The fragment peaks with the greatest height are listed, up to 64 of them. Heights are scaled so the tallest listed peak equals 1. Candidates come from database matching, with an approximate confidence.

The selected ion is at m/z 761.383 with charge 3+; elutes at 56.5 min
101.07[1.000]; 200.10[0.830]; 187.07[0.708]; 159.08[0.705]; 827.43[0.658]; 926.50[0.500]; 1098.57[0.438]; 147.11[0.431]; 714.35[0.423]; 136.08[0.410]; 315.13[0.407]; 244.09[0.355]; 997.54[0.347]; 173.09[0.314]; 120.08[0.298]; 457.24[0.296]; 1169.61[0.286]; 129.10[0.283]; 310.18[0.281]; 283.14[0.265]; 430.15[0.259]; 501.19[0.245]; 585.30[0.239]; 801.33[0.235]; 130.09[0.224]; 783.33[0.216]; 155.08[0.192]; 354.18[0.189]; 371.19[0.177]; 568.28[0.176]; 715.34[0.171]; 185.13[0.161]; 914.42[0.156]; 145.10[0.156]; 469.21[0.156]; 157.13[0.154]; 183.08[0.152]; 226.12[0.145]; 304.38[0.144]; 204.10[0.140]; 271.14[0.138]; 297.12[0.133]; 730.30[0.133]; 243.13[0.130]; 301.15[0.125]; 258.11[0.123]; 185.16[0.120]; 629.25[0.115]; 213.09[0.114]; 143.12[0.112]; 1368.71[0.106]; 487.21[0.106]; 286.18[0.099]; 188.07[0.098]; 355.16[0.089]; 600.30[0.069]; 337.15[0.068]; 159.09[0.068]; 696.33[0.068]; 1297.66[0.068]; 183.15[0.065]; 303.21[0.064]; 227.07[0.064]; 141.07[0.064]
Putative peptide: DAQDAQTAIAQATAVLEQFYK, near certain, 99%
Theoretical neutral mass: 2281.1226 Da
Intensity explained: 86%
Cleavages seen: 19 of 20
Protein: Uncharacterized protein (PCOR1329_LOCUS39461, A0ABN9TIN3)
Location: 201-221
Neutral mass: 2281.127 Da
Residues whose order the peaks leave open: D1-A2
Interpreted peaks: 101.07 is imm Q; 200.10 is internal-AQ; 187.07 is b2; 159.08 is a2; 827.43 is y6; 926.50 is y7; 1098.57 is y9; 147.11 is y1; 714.35 is y5; 136.08 is imm Y; 315.13 is b3; 244.09 is internal-QD; 997.54 is y8; 173.09 is internal-TA; 120.08 is imm F; 457.24 is y3; 1169.61 is y10; 129.10 is y1-H2O; 310.18 is y2; 283.14 is internal-AQT-H2O; 430.15 is b4; 501.19 is b5; 585.30 is y4; 801.33 is b8; 130.09 is y1-NH3; 783.33 is b8-H2O; 155.08 is internal-TA-H2O; 371.19 is internal-LEQ; 568.28 is y4-NH3; 185.13 is internal-AI; 914.42 is b9; 145.10 is internal-TA-CO; 157.13 is internal-AI-CO; 271.14 is internal-AQA; 297.12 is b3-H2O; 730.30 is b7; 243.13 is internal-LE; 301.15 is internal-AQT; 258.11 is internal-EQ; 629.25 is b6; 1368.71 is y12; 286.18 is internal-TAI; 696.33 is y5-H2O; 1297.66 is y11

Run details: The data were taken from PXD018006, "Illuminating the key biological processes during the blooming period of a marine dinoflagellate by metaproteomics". The material is from Prorocentrum donghaiense. Sample conditions: material: cells (field phytoplankton); setting: coastal sea, dinoflagellate bloom area; extract: tryptic peptides, high-pH reversed-phase fraction. The digest was prepared with trypsin. The mass spectrometer used was Q Exactive HF, with HCD as the fragmentation method.